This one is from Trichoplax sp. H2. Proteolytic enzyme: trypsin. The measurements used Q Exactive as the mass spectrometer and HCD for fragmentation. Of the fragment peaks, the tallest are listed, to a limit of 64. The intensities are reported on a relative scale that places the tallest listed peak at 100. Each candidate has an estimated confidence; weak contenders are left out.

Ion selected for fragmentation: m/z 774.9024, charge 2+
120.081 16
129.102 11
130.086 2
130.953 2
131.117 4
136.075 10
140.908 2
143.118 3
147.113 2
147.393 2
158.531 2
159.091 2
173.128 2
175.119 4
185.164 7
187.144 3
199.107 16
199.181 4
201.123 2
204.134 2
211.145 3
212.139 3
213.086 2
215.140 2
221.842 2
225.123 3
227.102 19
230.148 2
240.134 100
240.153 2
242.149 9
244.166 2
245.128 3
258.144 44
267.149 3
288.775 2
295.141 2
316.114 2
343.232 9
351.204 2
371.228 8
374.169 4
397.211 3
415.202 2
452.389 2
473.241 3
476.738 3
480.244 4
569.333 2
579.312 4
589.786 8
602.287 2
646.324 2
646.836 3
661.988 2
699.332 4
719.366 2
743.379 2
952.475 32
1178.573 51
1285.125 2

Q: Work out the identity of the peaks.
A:
ion	m/z
y1	147.113
y2	204.134
y3	351.204
y4	480.244
y5	579.312
y8	952.475
y8 2+	476.738
y10	1178.573
y10 2+	589.786
y11 2+	646.324
b3	258.144
b4	371.228
y1-H2O	129.102
y1-NH3	130.086
b3-H2O	240.134
a3	230.148
a4	343.232
SI-CO internal	173.128
PE-CO internal	199.107
SI internal	201.123
LP internal	211.145
PE internal	227.102
PF internal	245.128
EPF internal	374.169
PFEV internal	473.241
PEPFEV internal	699.332
immonium F	120.081

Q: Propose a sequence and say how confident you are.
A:
1. GSILPEPFEVEFGK | 99%

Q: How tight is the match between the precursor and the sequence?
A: The m/z should be 774.9009 in theory, so the error is +2.0 ppm.